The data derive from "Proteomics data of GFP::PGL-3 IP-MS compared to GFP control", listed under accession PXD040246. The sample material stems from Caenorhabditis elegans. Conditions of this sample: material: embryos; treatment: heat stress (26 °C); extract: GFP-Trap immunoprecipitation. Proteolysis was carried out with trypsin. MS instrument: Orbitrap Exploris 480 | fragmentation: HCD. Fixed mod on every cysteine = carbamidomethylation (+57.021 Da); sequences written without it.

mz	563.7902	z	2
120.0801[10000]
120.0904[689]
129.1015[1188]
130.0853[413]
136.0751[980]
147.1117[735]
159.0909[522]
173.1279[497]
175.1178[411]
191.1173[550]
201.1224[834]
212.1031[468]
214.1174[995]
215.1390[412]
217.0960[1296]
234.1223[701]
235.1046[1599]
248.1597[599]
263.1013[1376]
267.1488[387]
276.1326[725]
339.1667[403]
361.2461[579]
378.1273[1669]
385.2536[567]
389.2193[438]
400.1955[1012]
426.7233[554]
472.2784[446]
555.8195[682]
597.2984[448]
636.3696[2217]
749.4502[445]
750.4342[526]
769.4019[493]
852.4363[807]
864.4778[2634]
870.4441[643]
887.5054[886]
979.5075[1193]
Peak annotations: 120.0801 = Imm-F, 129.1015 = y1-H2O, 130.0853 = y1-NH3, 147.1117 = y1, 215.1390 = internal LT, 235.1046 = a2, 248.1597 = y2, 263.1013 = b2, 276.1326 = internal FQ, 361.2461 = y3, 378.1273 = b3, 389.2193 = internal IFQ, 472.2784 = y4-NH3, 636.3696 = y5, 749.4502 = y6, 864.4778 = y7, 979.5075 = y8
Match: FDDIFQLTK 99%
PTMs: none
Molecular formula: C53H79N11O16
Calculated mass: 1125.5706 Da
Error: -4.2 ppm
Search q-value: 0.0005
Precursor neutral mass: 1125.566 Da
Order not fixed by the main ion series: F5-Q6